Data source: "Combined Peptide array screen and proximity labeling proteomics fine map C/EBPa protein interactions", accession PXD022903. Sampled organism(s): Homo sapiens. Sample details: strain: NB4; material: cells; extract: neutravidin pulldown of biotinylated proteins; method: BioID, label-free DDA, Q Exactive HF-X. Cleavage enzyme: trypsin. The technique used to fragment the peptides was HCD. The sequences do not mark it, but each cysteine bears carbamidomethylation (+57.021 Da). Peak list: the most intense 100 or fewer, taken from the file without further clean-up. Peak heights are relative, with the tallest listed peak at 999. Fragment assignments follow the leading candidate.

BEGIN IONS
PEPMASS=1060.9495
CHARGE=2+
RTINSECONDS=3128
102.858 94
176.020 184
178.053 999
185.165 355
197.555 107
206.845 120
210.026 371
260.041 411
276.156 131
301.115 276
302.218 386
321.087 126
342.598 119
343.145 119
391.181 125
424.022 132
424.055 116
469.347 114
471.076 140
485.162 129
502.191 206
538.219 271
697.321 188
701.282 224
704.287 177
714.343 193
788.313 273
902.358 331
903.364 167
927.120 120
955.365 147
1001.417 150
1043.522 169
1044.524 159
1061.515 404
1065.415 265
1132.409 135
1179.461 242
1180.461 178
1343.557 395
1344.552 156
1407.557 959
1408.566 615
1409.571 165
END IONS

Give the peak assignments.
276.156 y2 +EK; 391.181 y3 +D; 538.219 y4 +M(+15.99); 701.282 y5 +Y; 788.313 y6 +S; 902.358 y7 +N; 1065.415 y8 +Y; 1179.461 y9 +N; 1407.557 y11 +PM; 704.287 y11^2; 714.343 b8; 1001.417 y8-64; 1343.557 y11-64; 697.321 b8-17; 185.165 a2; 301.115 internal GGGE; 343.145 internal NPM; 903.364 y7 13C; 1180.461 y9 13C; 1344.552 y11-64 13C; 1408.566 y11 13C; 1409.571 y11 13C2

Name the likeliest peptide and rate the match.
LVGGGESNPMNYNSYM(+15.99)DEK (confidence 99%)